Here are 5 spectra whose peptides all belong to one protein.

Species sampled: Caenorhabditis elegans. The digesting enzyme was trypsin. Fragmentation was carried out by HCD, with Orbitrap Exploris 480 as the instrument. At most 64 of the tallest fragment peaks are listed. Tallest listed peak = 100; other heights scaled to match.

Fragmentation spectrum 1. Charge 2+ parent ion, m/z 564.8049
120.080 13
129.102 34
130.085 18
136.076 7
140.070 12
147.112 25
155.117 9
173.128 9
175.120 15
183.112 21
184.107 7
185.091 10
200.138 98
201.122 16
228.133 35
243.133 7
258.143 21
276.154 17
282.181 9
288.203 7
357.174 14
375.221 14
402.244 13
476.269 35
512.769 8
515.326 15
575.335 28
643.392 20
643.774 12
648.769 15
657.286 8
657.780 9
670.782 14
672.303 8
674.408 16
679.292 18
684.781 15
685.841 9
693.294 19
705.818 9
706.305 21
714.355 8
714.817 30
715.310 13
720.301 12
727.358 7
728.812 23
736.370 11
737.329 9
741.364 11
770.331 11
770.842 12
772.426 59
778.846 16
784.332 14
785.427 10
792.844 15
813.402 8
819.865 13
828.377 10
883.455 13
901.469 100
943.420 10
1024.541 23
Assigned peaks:
mz,ion
175.120,y1
288.203,y2
402.244,y3
515.326,y4
643.392,y5
772.426,y6
901.469,y7
228.133,b2
357.174,b3
727.358,b6
883.455,y7-H2O
200.138,a2
Best candidate: NLEEQLNLR (0.99)

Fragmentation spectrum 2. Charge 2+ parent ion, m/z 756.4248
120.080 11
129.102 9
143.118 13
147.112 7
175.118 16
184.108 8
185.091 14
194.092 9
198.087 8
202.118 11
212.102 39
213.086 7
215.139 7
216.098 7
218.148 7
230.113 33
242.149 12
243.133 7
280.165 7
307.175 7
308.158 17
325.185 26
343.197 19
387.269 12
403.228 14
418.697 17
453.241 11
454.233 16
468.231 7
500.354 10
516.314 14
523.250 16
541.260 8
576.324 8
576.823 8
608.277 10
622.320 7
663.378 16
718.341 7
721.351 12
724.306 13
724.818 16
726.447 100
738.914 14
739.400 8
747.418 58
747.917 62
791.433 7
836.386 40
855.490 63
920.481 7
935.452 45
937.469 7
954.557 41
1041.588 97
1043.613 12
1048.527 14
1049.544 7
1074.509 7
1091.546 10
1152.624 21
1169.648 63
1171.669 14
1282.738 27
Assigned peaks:
mz,ion
175.118,y1
387.269,y3
500.354,y4
726.447,y6
855.490,y7
954.557,y8
1041.588,y9
1169.648,y10
1282.738,y11
230.113,b2
343.197,b3
1152.624,y10-NH3
576.324,y10-H2O²⁺
212.102,b2-H2O
213.086,b2-NH3
325.185,b3-H2O
453.241,b4-H2O
454.233,b4-NH3
541.260,b5-NH3
202.118,a2
747.418,precursor-H2O²⁺
747.917,precursor-NH3²⁺
198.087,int(QS-H2O)
215.139,int(TI)
216.098,int(QS)
242.149,int(IQ)
243.133,int(EI)
576.823,y10-H2O²⁺ 13C
Best candidate: QTIQSVEPEIVLR (0.99)

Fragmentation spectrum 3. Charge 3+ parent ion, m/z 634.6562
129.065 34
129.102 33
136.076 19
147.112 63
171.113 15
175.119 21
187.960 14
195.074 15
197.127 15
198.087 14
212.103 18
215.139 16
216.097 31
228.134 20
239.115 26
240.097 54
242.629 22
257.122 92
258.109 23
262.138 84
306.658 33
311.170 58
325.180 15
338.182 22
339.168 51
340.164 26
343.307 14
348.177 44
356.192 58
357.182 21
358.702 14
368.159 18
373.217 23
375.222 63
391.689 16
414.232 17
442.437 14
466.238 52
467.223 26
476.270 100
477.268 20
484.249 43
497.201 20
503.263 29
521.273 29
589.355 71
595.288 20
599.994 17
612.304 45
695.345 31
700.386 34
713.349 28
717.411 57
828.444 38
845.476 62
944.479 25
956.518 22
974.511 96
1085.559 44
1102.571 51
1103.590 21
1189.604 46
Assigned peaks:
mz,ion
147.112,y1
262.138,y2
375.222,y3
476.270,y4
589.355,y5
717.411,y6
845.476,y7
974.511,y8
1102.571,y9
1189.604,y10
257.122,b3
356.192,b4
484.249,b5
612.304,b6
713.349,b7
129.102,y1-H2O
700.386,y6-NH3
828.444,y7-NH3
414.232,y7-H2O²⁺
239.115,b3-H2O
240.097,b3-NH3
338.182,b4-H2O
339.168,b4-NH3
466.238,b5-H2O
467.223,b5-NH3
595.288,b6-NH3
695.345,b7-H2O
129.065,int(GA)
171.113,int(AV)
197.127,int(LT-H2O)
198.087,int(SQ-H2O)
215.139,int(LT)
216.097,int(SQ)
228.134,int(VQ)
258.109,int(QE)
Best candidate: QGAVQQTSQEQQLTLDK (0.99)

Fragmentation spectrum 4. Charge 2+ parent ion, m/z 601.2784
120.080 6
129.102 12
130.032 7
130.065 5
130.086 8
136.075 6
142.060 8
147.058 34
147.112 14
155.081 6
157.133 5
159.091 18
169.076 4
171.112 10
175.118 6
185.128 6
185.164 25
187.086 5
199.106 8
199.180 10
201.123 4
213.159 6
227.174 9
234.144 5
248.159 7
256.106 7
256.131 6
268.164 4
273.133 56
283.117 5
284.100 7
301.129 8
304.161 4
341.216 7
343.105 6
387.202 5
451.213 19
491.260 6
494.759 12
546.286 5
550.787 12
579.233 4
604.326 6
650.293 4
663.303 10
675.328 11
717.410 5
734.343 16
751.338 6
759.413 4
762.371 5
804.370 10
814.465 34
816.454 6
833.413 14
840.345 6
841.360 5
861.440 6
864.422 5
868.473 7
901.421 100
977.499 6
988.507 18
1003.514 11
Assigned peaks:
mz,ion
175.118,y1
304.161,y2
546.286,y4
675.328,y5
804.370,y6
901.421,y7
451.213,y7²⁺
301.129,b2
283.117,b2-H2O
284.100,b2-NH3
751.338,b6-H2O
273.133,a2
159.091,immonium W
Best candidate: NWPEELEER (0.99)

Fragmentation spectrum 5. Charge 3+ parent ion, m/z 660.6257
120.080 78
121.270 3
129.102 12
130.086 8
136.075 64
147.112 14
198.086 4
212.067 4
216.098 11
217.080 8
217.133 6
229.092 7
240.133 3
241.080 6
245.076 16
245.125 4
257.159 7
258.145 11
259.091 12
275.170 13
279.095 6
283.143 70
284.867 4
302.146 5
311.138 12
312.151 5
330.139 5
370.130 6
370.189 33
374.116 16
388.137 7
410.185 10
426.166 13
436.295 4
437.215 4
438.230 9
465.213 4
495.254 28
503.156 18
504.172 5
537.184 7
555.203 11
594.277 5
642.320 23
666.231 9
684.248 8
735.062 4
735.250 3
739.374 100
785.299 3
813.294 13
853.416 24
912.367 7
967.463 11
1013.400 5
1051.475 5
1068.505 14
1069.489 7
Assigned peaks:
mz,ion
147.112,y1
275.170,y2
438.230,y3
495.254,y4
642.320,y5
739.374,y6
370.189,y6²⁺
853.416,y7
967.463,y8
1068.505,y9
311.138,b2
426.166,b3
555.203,b4
684.248,b5
813.294,b6
912.367,b7
1013.400,b8
129.102,y1-H2O
130.086,y1-NH3
257.159,y2-H2O
258.145,y2-NH3
1051.475,y9-NH3
666.231,b5-H2O
283.143,a2
785.299,a6
198.086,int(TN-H2O)
216.098,int(TN)
217.080,int(DE-CO)
217.133,int(PF-CO)
229.092,int(NN)
241.080,int(EE-H2O)
245.076,int(DE)
245.125,int(PF)
259.091,int(EE)
279.095,int(YD)
302.146,int(PFG)
330.139,int(TNN)
374.116,int(DEE)
465.213,int(PFGY)
503.156,int(DEEE)
537.184,int(YDEE)
120.080,immonium F
136.075,immonium Y
Best candidate: FYDEEEVTNNPFGYQK (0.99)

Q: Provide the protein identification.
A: Helicase ATP-binding domain-containing protein (drh-3, Q93413).

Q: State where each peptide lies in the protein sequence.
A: FYDEEEVTNNPFGYQK (171-186), NWPEELEER (313-321), QTIQSVEPEIVLR (734-746), QGAVQQTSQEQQLTLDK (806-822), NLEEQLNLR (932-940).

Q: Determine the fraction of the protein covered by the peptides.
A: Of 1119 residues, they cover 64 (6%).